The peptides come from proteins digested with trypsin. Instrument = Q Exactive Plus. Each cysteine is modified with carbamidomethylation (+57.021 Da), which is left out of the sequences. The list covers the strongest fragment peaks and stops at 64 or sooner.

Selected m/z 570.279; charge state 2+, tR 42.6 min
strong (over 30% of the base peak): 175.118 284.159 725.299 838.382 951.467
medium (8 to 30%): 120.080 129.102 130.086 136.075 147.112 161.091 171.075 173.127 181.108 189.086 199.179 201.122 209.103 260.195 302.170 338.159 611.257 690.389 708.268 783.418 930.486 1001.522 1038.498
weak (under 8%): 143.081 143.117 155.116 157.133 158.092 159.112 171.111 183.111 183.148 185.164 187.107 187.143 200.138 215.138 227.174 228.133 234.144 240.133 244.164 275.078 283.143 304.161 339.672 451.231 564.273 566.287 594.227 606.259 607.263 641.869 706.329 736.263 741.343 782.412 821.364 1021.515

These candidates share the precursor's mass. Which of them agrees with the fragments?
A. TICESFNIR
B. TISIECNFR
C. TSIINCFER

Selected: C, TSIINCFER.

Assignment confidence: firm
Annotated peaks: 120.08 (imm(F)) | 158.09 (y1-NH3) | 161.09 (a2) | 171.08 (b2-H2O) | 173.13 (internal SI-CO) | 175.12 (y1) | 183.11 (internal SI-H2O) | 189.09 (b2) | 199.18 (internal II-CO) | 200.14 (internal IN-CO) | 201.12 (internal SI) | 227.17 (internal II) | 228.13 (internal IN) | 275.08 (internal NC) | 284.16 (b3-H2O) | 302.17 (b3) | 304.16 (y2) | 451.23 (y3) | 594.23 (y4-NH3) | 611.26 (y4) | 708.27 (y5-NH3) | 725.30 (y5) | 821.36 (y6-NH3) | 838.38 (y6) | 951.47 (y7) | 1038.50 (y8)